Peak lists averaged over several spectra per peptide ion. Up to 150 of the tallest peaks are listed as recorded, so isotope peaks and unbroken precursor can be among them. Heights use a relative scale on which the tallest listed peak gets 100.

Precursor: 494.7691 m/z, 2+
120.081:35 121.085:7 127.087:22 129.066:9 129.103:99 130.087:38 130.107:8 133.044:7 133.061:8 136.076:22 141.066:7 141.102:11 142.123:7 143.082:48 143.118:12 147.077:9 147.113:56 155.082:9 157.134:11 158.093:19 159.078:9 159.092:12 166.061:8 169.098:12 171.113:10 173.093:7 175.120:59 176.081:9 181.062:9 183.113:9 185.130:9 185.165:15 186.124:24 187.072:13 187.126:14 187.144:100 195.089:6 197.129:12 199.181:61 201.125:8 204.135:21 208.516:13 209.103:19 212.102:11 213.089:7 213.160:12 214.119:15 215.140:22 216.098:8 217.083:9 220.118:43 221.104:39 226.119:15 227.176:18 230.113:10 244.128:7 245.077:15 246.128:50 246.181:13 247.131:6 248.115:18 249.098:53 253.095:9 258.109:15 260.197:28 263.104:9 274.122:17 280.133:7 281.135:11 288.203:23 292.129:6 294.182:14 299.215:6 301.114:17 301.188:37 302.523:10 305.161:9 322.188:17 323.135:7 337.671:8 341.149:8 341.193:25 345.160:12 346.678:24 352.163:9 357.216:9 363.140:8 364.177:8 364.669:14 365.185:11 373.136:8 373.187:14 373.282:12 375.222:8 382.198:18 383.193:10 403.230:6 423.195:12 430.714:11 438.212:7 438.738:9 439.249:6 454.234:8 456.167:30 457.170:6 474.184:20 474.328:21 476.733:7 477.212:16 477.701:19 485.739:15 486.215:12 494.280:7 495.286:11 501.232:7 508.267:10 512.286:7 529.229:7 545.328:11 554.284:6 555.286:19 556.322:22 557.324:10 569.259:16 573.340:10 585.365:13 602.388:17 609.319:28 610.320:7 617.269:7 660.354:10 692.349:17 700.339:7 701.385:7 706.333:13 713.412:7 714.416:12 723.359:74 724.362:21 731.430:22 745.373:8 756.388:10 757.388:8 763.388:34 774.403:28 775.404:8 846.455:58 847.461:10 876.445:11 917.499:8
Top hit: AADEQTLLK
Confidence: very high, 99%
Not ruled out: none close
Mods: none
Formula: C42H73N11O16
Theoretical neutral mass: 987.5237 Da
Bonds covered: 8 of 8
Order taken from the database: none
Matched peaks: y_1-H2O at 129.103, y_7 at 846.455, y_1 at 147.113, b_2 at 143.082, y_1-NH3 at 130.087, y_2 at 260.197, y_6 at 731.430, y_4 at 474.328, y_5 at 602.388, b_3 at 258.109, y_5-NH3 at 585.365, y_3 at 373.282, y_7 isotope at 847.461, a_3 at 230.113, y_6-H2O²⁺ at 357.216, y_8 at 917.499, y_1-H2O isotope at 130.107

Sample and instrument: Material from Escherichia coli was analysed. Precursors were fragmented using HCD.